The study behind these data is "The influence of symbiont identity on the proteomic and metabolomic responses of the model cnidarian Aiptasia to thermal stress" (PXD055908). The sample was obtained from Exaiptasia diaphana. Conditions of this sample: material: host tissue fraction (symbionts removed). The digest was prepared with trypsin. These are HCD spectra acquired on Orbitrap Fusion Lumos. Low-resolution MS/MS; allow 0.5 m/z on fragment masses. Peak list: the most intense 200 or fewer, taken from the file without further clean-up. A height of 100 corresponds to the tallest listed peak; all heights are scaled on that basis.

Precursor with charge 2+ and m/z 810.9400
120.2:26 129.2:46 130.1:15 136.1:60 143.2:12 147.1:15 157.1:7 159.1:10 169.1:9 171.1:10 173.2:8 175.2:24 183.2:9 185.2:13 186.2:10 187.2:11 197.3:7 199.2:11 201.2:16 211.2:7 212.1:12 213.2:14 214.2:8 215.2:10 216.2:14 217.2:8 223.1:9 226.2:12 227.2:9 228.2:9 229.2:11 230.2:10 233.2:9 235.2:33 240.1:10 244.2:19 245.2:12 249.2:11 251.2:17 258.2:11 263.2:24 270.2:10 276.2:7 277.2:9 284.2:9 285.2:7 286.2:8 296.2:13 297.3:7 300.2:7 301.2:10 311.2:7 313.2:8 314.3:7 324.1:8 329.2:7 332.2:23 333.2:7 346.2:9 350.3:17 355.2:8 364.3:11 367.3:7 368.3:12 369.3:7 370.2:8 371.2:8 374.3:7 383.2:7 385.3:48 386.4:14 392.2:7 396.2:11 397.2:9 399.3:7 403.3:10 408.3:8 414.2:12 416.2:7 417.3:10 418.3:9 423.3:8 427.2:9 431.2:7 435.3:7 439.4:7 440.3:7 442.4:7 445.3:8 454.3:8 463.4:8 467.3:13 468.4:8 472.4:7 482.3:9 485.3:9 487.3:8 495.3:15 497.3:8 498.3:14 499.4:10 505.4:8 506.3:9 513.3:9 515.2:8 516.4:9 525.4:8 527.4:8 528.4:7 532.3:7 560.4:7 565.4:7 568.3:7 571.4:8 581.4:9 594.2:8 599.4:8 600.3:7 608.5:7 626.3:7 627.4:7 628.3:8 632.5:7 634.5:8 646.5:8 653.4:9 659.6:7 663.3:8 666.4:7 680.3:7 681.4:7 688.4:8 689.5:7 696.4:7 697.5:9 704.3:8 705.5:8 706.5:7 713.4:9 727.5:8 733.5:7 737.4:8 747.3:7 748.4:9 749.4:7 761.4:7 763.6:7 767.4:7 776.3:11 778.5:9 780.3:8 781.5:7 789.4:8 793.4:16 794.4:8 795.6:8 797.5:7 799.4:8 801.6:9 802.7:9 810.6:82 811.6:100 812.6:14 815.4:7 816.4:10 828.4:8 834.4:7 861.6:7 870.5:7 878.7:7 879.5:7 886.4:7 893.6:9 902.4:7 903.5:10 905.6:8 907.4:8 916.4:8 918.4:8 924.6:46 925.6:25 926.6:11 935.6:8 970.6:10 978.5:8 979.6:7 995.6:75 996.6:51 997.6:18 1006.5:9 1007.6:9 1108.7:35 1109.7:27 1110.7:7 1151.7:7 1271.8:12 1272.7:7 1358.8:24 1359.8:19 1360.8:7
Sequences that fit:
1) VYSYIANPNTIPLR	99%
PTMs: none
Theoretical neutral mass: 1619.8671 Da
Intensity explained: 26%
Cleavages seen: 8 of 13
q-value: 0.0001
Order taken from the database: V1-Y2, N7-N9, T10-I11, P12-L13
Interpreted peaks:
y9 995.6
imm. Y 136.1
y9 iso1 996.6
y3 385.3
y8 924.6
y10 1108.7
a2 235.2
y10 iso1 1109.7
y8 iso1 925.6
y12 1358.8
b2 263.2
y1 175.2
y12 iso1 1359.8
b3 350.3
b4-H2O 495.3
y3 iso1 386.4
y4 or y9^2 498.3
y11 1271.8
b4 513.3
a4 485.3
y5 599.4
y1-H2O 157.1
y11 iso1 1272.7
b5 626.3